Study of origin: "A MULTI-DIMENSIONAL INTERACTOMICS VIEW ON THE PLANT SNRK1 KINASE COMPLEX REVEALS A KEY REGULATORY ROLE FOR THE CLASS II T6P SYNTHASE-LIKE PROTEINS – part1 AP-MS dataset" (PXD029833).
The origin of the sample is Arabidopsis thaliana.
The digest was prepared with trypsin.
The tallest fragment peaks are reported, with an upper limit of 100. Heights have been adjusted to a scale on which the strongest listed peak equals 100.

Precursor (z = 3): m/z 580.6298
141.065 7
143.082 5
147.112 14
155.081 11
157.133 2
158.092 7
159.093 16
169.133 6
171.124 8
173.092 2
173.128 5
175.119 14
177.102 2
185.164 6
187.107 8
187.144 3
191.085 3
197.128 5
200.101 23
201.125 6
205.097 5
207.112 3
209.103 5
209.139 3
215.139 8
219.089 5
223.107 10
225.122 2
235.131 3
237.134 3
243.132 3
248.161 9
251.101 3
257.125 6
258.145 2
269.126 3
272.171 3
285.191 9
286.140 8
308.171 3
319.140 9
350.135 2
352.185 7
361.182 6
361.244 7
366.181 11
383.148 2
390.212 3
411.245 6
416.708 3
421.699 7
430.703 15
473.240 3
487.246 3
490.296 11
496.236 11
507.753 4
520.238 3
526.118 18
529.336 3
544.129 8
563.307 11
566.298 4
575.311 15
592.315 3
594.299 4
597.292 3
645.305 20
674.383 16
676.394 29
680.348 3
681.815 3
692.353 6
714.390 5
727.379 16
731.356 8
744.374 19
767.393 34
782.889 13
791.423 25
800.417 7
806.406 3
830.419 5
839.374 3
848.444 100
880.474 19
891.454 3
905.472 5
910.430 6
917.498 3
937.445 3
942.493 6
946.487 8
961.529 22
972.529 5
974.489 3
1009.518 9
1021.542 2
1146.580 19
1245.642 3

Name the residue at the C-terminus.
K = lysine.

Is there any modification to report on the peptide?
The answer is no.

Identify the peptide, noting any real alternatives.
GTQAHVHELGFSDLTK
Reliability: very high, 99%

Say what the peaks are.
y(1)+ at 147.112 | y(2)+ at 248.161 | y(3)+ at 361.244 | y(5)+ at 563.307 | y(7)+ at 767.393 | y(8)+ at 880.474 | y(9)+ at 1009.518 | y(10)+ at 1146.580 | y(11)+ at 1245.642 | y(13)++ at 727.379 | b(6)+ at 594.299 | b(7)+ at 731.356 | b(7)++ at 366.181 | b(8)++ at 430.703 | b(9)++ at 487.246 | y(6)-H2O+ at 692.353 | y(14)-NH3++ at 782.889 | b(2)-H2O+ at 141.065 | b(3)-H2O+ at 269.126 | b(8)-H2O++ at 421.699 | b(13)-NH3++ at 681.815 | int AHV at 308.171 | int FSD at 350.135

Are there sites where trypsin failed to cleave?
None present.

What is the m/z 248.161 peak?
At m/z 248.161: y(2)+, corresponding to the last 2 residues (TK), charge 1+.

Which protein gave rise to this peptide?
Protein transport protein SEC23 B (SEC23B, Q8H0S3), residues 183 to 198; the same sequence is also encoded elsewhere (other genes: 1).

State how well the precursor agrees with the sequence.
That is an error of +2.1 ppm, since the calculated m/z is 580.6286.